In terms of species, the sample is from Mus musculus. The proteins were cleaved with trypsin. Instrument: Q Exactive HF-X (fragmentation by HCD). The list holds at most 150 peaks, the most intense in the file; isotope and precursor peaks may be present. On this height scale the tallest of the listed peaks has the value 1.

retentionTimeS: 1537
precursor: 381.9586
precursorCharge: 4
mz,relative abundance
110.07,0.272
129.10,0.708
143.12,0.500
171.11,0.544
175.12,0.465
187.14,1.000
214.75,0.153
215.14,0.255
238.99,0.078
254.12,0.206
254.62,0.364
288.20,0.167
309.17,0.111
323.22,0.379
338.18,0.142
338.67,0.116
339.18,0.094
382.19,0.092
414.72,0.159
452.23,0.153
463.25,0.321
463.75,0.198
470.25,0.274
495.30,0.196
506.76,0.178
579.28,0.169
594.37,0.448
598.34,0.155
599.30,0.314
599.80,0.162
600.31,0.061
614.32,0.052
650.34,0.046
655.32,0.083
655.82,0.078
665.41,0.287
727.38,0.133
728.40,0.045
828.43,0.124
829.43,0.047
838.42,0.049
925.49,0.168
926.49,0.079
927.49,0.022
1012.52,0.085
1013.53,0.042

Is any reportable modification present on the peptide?
Nope.

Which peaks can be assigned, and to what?
187.14 is a2 | 171.11 is internal-IG | 143.12 is internal-IG-CO | 175.12 is y1 | 463.25 is y8^2 | 599.30 is y11^2 | 470.25 is y4 | 110.07 is H immonium | 215.14 is b2 | 463.75 is y8^2+i | 506.76 is y9^2 | 925.49 is y8 | 599.80 is y11^2+i | 414.72 is y7^2 | 598.34 is y5 | 452.23 is y4-H2O | 727.38 is y6 | 828.43 is y7 | 309.17 is y8^3 | 1012.52 is y9 | 926.49 is y8+i | 600.31 is y11^2+2i | 829.43 is y7+i | 1013.53 is y9+i | 927.49 is y8+2i

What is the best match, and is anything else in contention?
ITIGQSPTEKGHTR
Reliability: secure